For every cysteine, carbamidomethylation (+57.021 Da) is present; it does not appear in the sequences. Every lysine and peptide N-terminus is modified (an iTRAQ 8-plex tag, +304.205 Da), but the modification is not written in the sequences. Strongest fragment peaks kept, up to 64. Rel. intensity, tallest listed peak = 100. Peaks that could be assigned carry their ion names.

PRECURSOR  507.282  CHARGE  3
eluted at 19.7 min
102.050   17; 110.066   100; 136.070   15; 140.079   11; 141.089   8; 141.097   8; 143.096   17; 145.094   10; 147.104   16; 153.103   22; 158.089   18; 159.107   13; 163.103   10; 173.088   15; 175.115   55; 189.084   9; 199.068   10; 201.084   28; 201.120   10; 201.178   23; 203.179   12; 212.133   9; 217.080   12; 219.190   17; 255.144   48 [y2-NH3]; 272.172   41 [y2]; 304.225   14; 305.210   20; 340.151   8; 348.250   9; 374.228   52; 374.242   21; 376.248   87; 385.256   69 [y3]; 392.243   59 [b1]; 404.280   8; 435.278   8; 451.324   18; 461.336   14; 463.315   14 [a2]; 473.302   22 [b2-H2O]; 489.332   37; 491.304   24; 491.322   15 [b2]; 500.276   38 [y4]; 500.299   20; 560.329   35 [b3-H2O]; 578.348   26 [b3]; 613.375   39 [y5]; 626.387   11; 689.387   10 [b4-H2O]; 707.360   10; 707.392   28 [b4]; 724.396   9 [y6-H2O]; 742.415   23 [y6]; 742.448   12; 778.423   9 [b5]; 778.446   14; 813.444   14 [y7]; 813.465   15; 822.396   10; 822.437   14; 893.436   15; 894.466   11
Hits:
  SVSEAELDLPR: 99%
Mods: only the fixed ones
Elemental formula: C58[13C]7H110N17[15N]O23
Measured neutral mass: 1518.824 Da

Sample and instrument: The specimen is from Arachis hypogaea. Sample details: run type: fraction series; material: shell; extract: high-pH reversed-phase peptide fraction; itraq channels: mixed treatment conditions. The digest was prepared with trypsin. Mass spectrometer used: TripleTOF 5600.